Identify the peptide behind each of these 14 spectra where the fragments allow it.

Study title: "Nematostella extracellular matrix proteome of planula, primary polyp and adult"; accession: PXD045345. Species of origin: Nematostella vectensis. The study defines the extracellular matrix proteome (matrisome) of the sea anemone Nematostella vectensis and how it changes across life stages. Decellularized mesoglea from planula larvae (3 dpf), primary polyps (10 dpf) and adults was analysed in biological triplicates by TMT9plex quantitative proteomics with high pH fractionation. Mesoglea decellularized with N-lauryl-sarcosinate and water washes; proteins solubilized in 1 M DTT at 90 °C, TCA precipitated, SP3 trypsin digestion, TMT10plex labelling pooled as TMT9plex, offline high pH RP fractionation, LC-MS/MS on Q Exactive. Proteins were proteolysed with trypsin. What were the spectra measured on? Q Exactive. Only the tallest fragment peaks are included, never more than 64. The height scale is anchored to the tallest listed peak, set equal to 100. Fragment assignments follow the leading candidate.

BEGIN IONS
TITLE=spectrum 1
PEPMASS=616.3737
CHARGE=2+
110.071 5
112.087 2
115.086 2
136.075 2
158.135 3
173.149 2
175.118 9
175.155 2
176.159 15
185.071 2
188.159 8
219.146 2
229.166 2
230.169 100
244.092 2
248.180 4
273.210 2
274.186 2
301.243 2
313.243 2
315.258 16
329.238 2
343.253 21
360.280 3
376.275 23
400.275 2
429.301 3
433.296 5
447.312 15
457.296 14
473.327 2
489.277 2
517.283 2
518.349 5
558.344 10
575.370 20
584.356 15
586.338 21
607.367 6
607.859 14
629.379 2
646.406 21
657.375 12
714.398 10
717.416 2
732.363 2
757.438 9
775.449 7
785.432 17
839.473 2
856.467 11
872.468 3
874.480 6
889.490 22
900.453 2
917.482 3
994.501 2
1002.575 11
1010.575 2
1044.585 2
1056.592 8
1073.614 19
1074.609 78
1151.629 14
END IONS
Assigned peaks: 376.275 = y1 +K[TMT6plex], 447.312 = y2 +A, 518.349 = y3 +A, 575.370 = y4 +G, 646.406 = y5 +A, 775.449 = y6 +E, 889.490 = y7 +N, 343.253 = b1 +[TMT6plex]-L, 457.296 = b2 +N, 586.338 = b3 +E, 657.375 = b4 +A, 714.398 = b5 +G, 785.432 = b6 +A, 856.467 = b7 +A, 629.379 = y5-NH3, 757.438 = y6-H2O, 872.468 = y7-NH3, 315.258 = a1, 429.301 = a2, 558.344 = a3, 607.367 = precursor-H2O++, 607.859 = precursor-NH3++, 244.092 = NE internal, 230.169 = tag ion
Match: [TMT6plex]-LNEAGAAK[TMT6plex] (0.99)

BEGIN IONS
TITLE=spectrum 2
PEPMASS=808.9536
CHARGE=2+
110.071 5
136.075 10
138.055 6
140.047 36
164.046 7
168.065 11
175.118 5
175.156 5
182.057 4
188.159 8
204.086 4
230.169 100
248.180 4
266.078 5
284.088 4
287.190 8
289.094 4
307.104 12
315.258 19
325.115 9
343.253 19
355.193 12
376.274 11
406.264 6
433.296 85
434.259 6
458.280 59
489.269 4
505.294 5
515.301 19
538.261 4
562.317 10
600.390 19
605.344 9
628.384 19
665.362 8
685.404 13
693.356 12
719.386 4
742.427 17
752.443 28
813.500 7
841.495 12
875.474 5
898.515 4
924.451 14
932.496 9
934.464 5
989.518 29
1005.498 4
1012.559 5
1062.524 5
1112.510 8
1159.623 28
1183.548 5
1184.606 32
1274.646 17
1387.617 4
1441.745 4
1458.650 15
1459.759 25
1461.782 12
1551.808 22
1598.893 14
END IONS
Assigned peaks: 376.274 = y1 +K[TMT6plex], 433.296 = y2 +G, 605.344 = y4 +GD, 719.386 = y5 +N, 875.474 = y7 +VG, 932.496 = y8 +G, 989.518 = y9 +G, 1159.623 = y11 +GI, 1274.646 = y12 +D, 343.253 = b1 +[TMT6plex]-I, 458.280 = b2 +D, 515.301 = b3 +G, 628.384 = b4 +I, 685.404 = b5 +G, 742.427 = b6 +G, 841.495 = b7 +V, 898.515 = b8 +G, 1012.559 = b9 +N, 1184.606 = b11 +GD, 315.258 = a1, 600.390 = a4, 813.500 = a7, 230.169 = tag ion
Match: [TMT6plex]-IDGIGGVGNGDGK[TMT6plex] (0.99)

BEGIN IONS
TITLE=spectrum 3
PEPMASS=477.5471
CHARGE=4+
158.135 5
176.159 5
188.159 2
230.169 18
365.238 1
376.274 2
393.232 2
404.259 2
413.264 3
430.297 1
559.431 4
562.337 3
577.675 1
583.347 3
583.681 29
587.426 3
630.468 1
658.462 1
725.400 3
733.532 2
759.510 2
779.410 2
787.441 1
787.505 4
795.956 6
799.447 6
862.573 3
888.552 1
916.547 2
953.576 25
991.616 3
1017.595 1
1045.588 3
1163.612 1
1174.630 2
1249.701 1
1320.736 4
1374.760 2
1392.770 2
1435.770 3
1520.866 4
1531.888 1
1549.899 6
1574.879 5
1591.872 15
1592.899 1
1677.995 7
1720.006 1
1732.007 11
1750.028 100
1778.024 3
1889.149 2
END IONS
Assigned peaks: 376.274 = y1 +K[TMT6plex], 733.532 = y2 +K[TMT6plex], 862.573 = y3 +E, 991.616 = y4 +E, 1249.701 = y6 +EE, 1320.736 = y7 +A, 587.426 = b1 +[TMT6plex]-K[TMT6plex], 658.462 = b2 +A, 787.505 = b3 +E, 916.547 = b4 +E, 1045.588 = b5 +E, 1174.630 = b6 +E, 1531.888 = b7 +K[TMT6plex], 559.431 = a1, 630.468 = a2, 759.510 = a3, 888.552 = a4, 1017.595 = a5, 230.169 = tag ion
Match: [TMT6plex]-K[TMT6plex]AEEEEK[TMT6plex]K[TMT6plex] (0.90)

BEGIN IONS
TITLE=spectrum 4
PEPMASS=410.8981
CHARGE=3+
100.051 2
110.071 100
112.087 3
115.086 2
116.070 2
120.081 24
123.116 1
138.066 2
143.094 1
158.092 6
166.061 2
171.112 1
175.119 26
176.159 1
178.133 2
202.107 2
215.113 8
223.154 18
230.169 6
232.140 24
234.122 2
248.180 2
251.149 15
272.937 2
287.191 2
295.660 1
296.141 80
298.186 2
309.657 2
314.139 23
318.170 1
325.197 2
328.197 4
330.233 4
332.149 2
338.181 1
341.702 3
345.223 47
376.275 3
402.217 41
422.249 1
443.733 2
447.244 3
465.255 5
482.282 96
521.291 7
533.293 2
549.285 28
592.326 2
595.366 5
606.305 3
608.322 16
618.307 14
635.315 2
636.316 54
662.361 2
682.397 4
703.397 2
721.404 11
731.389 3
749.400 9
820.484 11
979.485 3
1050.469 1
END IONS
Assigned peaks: 175.119 = y1 +R, 232.140 = y2 +G, 345.223 = y3 +I, 482.282 = y4 +H, 595.366 = y5 +I, 298.186 = y5++, 682.397 = y6 +S, 341.702 = y6++, 287.191 = b1 +[TMT6plex]-G, 402.217 = b2 +D, 549.285 = b3 +F, 636.316 = b4 +S, 749.400 = b5 +I, 443.733 = b6++ +H, 158.092 = y1-NH3, 215.113 = y2-NH3, 328.197 = y3-NH3, 465.255 = y4-NH3, 618.307 = b4-H2O, 731.389 = b5-H2O, 521.291 = a3, 608.322 = a4, 721.404 = a5, 171.112 = IG internal, 223.154 = IH-CO internal, 251.149 = IH internal, 338.181 = SIH internal, 110.071 = immonium H, 112.087 = immonium R-NH3, 120.081 = immonium F, 230.169 = tag ion
Match: [TMT6plex]-GDFSIHIGR (0.99)

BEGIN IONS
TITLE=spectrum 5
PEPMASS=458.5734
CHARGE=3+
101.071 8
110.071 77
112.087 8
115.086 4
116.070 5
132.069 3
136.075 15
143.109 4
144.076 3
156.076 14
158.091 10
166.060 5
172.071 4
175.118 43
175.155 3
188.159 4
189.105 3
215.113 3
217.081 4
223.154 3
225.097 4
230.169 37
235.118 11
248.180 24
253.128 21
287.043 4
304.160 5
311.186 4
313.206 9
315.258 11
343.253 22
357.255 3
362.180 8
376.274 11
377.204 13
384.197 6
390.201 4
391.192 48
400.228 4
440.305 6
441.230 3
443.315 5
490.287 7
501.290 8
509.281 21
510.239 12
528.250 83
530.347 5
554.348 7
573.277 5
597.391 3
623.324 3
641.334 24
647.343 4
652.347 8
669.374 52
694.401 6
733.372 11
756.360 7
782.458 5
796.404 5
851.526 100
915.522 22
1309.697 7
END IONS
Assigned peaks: 175.118 = y1 +R, 304.160 = y2 +E, 391.192 = y3 +S, 528.250 = y4 +H, 641.334 = y5 +L, 756.360 = y6 +D, 377.204 = b1 +[TMT6plex]-M[Oxidation], 490.287 = b2 +L, 733.372 = b4 +QD, 158.091 = y1-NH3, 510.239 = y4-H2O, 623.324 = y5-H2O, 554.348 = b3-CH4SO, 669.374 = b4-CH4SO, 782.458 = b5-CH4SO, 101.071 = immonium Q, 110.071 = immonium H, 112.087 = immonium R-NH3, 230.169 = tag ion
Match: [TMT6plex]-M[Oxidation]LQDLHSER (0.99)

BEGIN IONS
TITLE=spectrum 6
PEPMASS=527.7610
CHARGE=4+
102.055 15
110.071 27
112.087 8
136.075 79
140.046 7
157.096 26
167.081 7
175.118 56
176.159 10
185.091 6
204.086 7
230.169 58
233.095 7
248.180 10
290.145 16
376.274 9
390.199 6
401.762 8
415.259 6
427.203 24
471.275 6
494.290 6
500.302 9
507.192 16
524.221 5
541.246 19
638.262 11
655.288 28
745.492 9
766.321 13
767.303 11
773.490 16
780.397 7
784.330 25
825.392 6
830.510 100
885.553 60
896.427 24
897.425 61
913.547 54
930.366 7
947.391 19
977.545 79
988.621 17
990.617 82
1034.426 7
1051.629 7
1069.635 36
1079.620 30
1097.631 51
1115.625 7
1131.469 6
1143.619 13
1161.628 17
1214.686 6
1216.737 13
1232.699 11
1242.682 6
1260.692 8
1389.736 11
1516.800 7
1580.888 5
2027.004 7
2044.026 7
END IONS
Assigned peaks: 175.118 = y1 +R, 290.145 = y2 +D, 427.203 = y3 +H, 541.246 = y4 +N, 655.288 = y5 +N, 784.330 = y6 +E, 947.391 = y7 +Y, 1034.426 = y8 +S, 1131.469 = y9 +P, 773.490 = b3 +[TMT6plex]-K[TMT6plex]GE, 830.510 = b4 +G, 977.545 = b5 +M[Oxidation], 1161.628 = b7 +PS, 524.221 = y4-NH3, 638.262 = y5-NH3, 766.321 = y6-H2O, 767.303 = y6-NH3, 930.366 = y7-NH3, 913.547 = b5-CH4SO, 1097.631 = b7-CH4SO, 1143.619 = b7-H2O, 1260.692 = b8-CH4SO, 1389.736 = b9-CH4SO, 745.492 = a3, 157.096 = PS-CO internal, 167.081 = PS-H2O internal, 185.091 = PS internal, 102.055 = immonium E, 110.071 = immonium H, 112.087 = immonium R-NH3, 136.075 = immonium Y, 230.169 = tag ion
Match: [TMT6plex]-K[TMT6plex]GEGM[Oxidation]PSYENNHDR (0.99)

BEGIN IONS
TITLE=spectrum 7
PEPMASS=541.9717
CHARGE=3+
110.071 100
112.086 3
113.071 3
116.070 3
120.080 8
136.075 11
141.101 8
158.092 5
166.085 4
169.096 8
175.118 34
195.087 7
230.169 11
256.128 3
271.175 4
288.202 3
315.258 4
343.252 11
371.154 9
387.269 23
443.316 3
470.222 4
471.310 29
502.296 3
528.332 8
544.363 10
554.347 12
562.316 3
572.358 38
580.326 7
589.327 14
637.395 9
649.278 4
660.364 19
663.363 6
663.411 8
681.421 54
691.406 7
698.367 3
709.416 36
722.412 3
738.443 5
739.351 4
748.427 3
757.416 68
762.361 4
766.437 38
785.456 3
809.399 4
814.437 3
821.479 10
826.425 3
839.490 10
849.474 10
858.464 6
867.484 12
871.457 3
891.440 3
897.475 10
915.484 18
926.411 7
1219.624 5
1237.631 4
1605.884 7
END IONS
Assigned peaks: 175.118 = y1 +R, 288.202 = y2 +L, 387.269 = y3 +V, 502.296 = y4 +D, 589.327 = y5 +S, 660.364 = y6 +A, 757.416 = y7 +P, 858.464 = y8 +T, 915.484 = y9 +G, 343.252 = b1 +[TMT6plex]-I, 471.310 = b2 +Q, 572.358 = b3 +T, 709.416 = b4 +H, 766.437 = b5 +G, 867.484 = b6 +T, 1237.631 = b10, 158.092 = y1-NH3, 271.175 = y2-NH3, 897.475 = y9-H2O, 554.347 = b3-H2O, 691.406 = b4-H2O, 748.427 = b5-H2O, 849.474 = b6-H2O, 1219.624 = b10-H2O, 315.258 = a1, 443.316 = a2, 544.363 = a3, 681.421 = a4, 738.443 = a5, 839.490 = a6, 141.101 = PA-CO internal, 169.096 = PA internal, 195.087 = HG internal, 256.128 = GTP internal, 371.154 = PASD internal, 470.222 = PASDV internal, 110.071 = immonium H, 112.086 = immonium R-NH3, 230.169 = tag ion
Match: [TMT6plex]-IQTHGTPASDVLR (0.99)

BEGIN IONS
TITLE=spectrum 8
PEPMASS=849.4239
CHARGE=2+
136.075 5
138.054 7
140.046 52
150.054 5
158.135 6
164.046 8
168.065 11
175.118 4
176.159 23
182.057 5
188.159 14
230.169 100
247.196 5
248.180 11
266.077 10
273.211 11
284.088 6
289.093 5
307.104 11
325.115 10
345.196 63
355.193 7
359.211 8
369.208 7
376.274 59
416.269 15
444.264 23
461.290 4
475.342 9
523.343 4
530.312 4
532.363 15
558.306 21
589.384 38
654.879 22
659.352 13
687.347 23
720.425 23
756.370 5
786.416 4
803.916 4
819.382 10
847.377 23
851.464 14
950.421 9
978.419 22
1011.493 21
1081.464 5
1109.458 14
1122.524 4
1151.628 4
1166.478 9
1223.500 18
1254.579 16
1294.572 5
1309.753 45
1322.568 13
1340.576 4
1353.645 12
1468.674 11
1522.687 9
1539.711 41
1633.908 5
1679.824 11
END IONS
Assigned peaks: 376.274 = y1 +K[TMT6plex], 475.342 = y2 +V, 532.363 = y3 +G, 589.384 = y4 +G, 720.425 = y5 +M, 851.464 = y6 +M, 1011.493 = y7 +C[Carbamidomethyl], 1254.579 = y9 +NE, 1353.645 = y10 +V, 345.196 = b1 +[TMT6plex]-D, 444.264 = b2 +V, 558.306 = b3 +N, 687.347 = b4 +E, 847.377 = b5 +C[Carbamidomethyl], 978.419 = b6 +M, 1109.458 = b7 +M, 1166.478 = b8 +G, 1223.500 = b9 +G, 1322.568 = b10 +V, 1122.524 = y8-H2O, 416.269 = a2, 530.312 = a3, 659.352 = a4, 819.382 = a5, 950.421 = a6, 1081.464 = a7, 1294.572 = a10, 230.169 = tag ion
Match: [TMT6plex]-DVNEC[Carbamidomethyl]MMGGVK[TMT6plex] (0.99)

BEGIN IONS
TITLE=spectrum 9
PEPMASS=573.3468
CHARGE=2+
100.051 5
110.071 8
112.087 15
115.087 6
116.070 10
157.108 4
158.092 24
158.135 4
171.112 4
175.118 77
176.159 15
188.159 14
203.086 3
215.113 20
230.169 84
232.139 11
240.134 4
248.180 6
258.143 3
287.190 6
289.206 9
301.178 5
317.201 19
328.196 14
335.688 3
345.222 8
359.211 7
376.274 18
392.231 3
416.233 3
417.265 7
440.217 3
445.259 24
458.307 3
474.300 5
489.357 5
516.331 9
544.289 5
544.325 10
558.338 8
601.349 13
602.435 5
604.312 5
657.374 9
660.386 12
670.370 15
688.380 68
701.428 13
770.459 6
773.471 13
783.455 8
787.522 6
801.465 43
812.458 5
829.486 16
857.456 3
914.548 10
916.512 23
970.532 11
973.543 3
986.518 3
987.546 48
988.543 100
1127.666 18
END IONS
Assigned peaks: 175.118 = y1 +R, 232.139 = y2 +G, 345.222 = y3 +I, 458.307 = y4 +I, 701.428 = y7 +VGS, 829.486 = y8 +Q, 317.201 = b1 +[TMT6plex]-S, 445.259 = b2 +Q, 544.325 = b3 +V, 601.349 = b4 +G, 688.380 = b5 +S, 801.465 = b6 +I, 914.548 = b7 +I, 157.108 = y1-H2O, 158.092 = y1-NH3, 215.113 = y2-NH3, 328.196 = y3-NH3, 812.458 = y8-NH3, 670.370 = b5-H2O, 783.455 = b6-H2O, 289.206 = a1, 417.265 = a2, 516.331 = a3, 660.386 = a5, 773.471 = a6, 171.112 = IG internal, 240.134 = GSI-H2O internal, 258.143 = GSI internal, 112.087 = immonium R-NH3, 230.169 = tag ion
Match: [TMT6plex]-SQVGSIIGR (0.99)

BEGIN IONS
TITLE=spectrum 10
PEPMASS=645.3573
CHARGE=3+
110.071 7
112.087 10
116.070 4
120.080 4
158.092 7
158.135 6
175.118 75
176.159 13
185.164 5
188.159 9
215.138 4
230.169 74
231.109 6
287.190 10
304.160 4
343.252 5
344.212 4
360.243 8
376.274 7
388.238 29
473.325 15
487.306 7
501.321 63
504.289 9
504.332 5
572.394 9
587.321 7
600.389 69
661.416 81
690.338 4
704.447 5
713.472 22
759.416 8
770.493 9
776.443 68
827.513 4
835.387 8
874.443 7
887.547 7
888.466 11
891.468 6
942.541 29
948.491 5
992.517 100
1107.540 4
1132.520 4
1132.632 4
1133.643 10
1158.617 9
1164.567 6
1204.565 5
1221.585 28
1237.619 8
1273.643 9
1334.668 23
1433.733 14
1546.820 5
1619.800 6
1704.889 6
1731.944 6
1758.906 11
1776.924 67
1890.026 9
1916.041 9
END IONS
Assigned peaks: 175.118 = y1 +R, 304.160 = y2 +E, 661.416 = y3 +K[TMT6plex], 776.443 = y4 +D, 891.468 = y5 +D, 992.517 = y6 +T, 1107.540 = y7 +D, 1164.567 = y8 +G, 1221.585 = y9 +G, 1334.668 = y10 +L, 1433.733 = y11 +V, 1546.820 = y12 +I, 287.190 = b1 +[TMT6plex]-G, 388.238 = b2 +T, 501.321 = b3 +I, 600.389 = b4 +V, 713.472 = b5 +L, 770.493 = b6 +G, 827.513 = b7 +G, 942.541 = b8 +D, 1158.617 = b10 +TD, 1273.643 = b11 +D, 158.092 = y1-NH3, 759.416 = y4-NH3, 874.443 = y5-NH3, 1204.565 = y9-NH3, 360.243 = a2, 473.325 = a3, 572.394 = a4, 215.138 = TI internal, 487.306 = K[TMT6plex]E internal, 112.087 = immonium R-NH3, 230.169 = tag ion
Match: [TMT6plex]-GTIVLGGDTDDK[TMT6plex]ER (0.99)

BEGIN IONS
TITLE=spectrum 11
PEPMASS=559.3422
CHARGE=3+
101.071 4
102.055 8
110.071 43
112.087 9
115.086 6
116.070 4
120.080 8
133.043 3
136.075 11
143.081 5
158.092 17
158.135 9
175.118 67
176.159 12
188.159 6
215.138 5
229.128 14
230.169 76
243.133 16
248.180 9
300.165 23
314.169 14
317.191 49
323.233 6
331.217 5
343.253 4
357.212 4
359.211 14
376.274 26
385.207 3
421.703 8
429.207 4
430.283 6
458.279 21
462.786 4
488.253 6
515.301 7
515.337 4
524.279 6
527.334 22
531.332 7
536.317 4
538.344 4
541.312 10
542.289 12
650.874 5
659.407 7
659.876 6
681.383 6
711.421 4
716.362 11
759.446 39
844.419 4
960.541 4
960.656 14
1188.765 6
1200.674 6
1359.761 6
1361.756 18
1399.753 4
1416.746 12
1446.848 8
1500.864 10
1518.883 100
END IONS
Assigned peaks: 376.274 = y1 +K[TMT6plex], 538.344 = y5++, 1188.765 = y6 +L, 659.407 = y7++ +E, 359.211 = b1 +[TMT6plex]-E, 488.253 = b2 +E, 844.419 = b5 +LEN, 650.874 = b7++ +VK[TMT6plex], 331.217 = a1, 102.055 = immonium E, 230.169 = tag ion
Match: [TMT6plex]-EELENVK[TMT6plex]K[TMT6plex] (0.70) or [TMT6plex]-ELEDNLK[TMT6plex]K[TMT6plex] (0.20)

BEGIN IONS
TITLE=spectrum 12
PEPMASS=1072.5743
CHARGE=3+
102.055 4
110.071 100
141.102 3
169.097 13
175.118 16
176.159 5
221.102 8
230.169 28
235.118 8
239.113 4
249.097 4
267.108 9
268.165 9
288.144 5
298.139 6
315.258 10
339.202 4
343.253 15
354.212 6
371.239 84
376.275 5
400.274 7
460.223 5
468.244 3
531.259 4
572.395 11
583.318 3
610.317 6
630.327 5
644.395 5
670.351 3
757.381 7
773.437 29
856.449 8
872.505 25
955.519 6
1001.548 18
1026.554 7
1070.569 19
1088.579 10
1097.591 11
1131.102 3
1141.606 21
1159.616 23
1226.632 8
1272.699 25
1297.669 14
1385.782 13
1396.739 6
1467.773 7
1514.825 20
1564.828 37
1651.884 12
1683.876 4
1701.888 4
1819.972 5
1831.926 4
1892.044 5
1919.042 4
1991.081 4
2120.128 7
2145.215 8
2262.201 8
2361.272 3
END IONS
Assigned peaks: 175.118 = y1 +R, 371.239 = y3 +PV, 583.318 = y5 +PD, 670.351 = y6 +S, 757.381 = y7 +S, 856.449 = y8 +V, 955.519 = y9 +V, 1026.554 = y10 +A, 1097.591 = y11 +A, 1226.632 = y12 +E, 1297.669 = y13 +A, 1396.739 = y14 +V, 1467.773 = y15 +A, 1564.828 = y16 +P, 1701.888 = y17 +H, 343.253 = b1 +[TMT6plex]-I, 400.274 = b2 +G, 644.395 = b4 +PF, 773.437 = b5 +E, 872.505 = b6 +V, 1001.548 = b7 +E, 1088.579 = b8 +S, 1159.616 = b9 +A, 1272.699 = b10 +L, 1385.782 = b11 +I, 1514.825 = b12 +E, 1651.884 = b13 +H, 1819.972 = b15 +PA, 1919.042 = b16 +V, 1131.102 = b20++, 354.212 = y3-NH3, 1683.876 = y17-H2O, 1070.569 = b8-H2O, 1141.606 = b9-H2O, 315.258 = a1, 141.102 = PA-CO internal, 169.097 = PA internal, 235.118 = HP internal, 239.113 = EH-CO internal, 249.097 = EH-H2O internal, 267.108 = EH internal, 268.165 = PAV internal, 339.202 = PAVA internal, 468.244 = PAVAE internal, 102.055 = immonium E, 110.071 = immonium H, 230.169 = tag ion
Match: [TMT6plex]-IGPFEVESALIEHPAVAEAAVVSSPDPVR (0.99)

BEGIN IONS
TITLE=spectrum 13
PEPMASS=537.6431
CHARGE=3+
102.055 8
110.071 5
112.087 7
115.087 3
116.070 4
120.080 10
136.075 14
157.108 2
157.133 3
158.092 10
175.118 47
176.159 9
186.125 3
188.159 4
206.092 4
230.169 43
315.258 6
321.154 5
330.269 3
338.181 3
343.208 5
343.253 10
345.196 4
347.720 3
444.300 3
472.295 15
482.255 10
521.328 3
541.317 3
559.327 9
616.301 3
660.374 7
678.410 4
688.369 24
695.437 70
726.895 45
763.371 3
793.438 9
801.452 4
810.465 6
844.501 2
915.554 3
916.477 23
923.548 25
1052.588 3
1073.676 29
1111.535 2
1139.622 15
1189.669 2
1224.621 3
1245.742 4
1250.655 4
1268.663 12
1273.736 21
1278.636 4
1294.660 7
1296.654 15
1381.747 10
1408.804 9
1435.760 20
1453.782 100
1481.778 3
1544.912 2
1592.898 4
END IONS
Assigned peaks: 175.118 = y1 +R, 338.181 = y2 +Y, 695.437 = y3 +K[TMT6plex], 810.465 = y4 +D, 923.548 = y5 +L, 1052.588 = y6 +E, 1139.622 = y7 +S, 1268.663 = y8 +E, 343.253 = b1 +[TMT6plex]-L, 472.295 = b2 +E, 559.327 = b3 +S, 688.369 = b4 +E, 801.452 = b5 +L, 916.477 = b6 +D, 1273.736 = b7 +K[TMT6plex], 157.108 = y1-H2O, 158.092 = y1-NH3, 321.154 = y2-NH3, 678.410 = y3-NH3, 793.438 = y4-NH3, 1250.655 = y8-H2O, 541.317 = b3-H2O, 315.258 = a1, 444.300 = a2, 660.374 = a4, 1245.742 = a7, 521.328 = K[TMT6plex]Y internal, 102.055 = immonium E, 112.087 = immonium R-NH3, 136.075 = immonium Y, 230.169 = tag ion
Match: [TMT6plex]-LESELDK[TMT6plex]YR (0.99)

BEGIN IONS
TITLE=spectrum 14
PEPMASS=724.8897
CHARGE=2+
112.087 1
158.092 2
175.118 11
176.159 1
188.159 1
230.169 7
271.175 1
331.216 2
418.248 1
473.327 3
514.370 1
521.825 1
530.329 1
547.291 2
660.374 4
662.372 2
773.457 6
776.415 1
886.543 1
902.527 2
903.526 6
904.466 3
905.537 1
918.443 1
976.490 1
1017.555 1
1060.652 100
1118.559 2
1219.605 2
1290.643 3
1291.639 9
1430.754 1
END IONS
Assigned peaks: 175.118 = y1 +R, 918.443 = y7, 1118.559 = y9 +SL, 331.216 = b1 +[TMT6plex]-T, 418.248 = b2 +S, 662.372 = b4 +LM, 776.415 = b5 +N, 904.466 = b6 +Q, 1017.555 = b7 +I, 158.092 = y1-NH3, 112.087 = immonium R-NH3, 230.169 = tag ion
Match: [TMT6plex]-TSLMNQIQER (0.90)